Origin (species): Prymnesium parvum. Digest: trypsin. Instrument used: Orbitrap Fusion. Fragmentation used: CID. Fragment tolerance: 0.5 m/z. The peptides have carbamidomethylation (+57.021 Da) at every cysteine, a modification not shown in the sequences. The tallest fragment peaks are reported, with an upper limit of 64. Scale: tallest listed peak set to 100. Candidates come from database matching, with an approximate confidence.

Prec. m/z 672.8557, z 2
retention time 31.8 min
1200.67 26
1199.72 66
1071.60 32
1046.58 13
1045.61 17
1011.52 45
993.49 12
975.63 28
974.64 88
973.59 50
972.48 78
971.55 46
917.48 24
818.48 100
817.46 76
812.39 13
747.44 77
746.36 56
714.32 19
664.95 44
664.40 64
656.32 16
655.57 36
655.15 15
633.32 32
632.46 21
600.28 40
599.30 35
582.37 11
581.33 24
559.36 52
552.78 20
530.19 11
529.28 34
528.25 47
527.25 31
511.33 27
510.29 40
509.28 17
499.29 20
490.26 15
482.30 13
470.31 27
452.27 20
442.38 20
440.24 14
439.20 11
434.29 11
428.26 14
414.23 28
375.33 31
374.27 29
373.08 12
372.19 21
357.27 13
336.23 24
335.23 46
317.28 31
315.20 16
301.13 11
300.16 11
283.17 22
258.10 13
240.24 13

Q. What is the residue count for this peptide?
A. Its length is 15 residues.

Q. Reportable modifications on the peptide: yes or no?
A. No, none.

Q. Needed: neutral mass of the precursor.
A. The value is 1343.697 Da, the product of (m/z − 1.00728) and 2.

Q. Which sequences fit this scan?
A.
1. AASAAGVANPTVSTK (0.99)

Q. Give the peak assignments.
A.
335.23: y3
434.29: y4
632.46: y6
746.36: y7
817.46: y8
301.13: b4
372.19: b5
528.25: b7
599.30: b8
283.17: b4-H2O
510.29: b7-H2O
581.33: b8-H2O
993.49: b12-NH3
582.37: b8-H2O iso1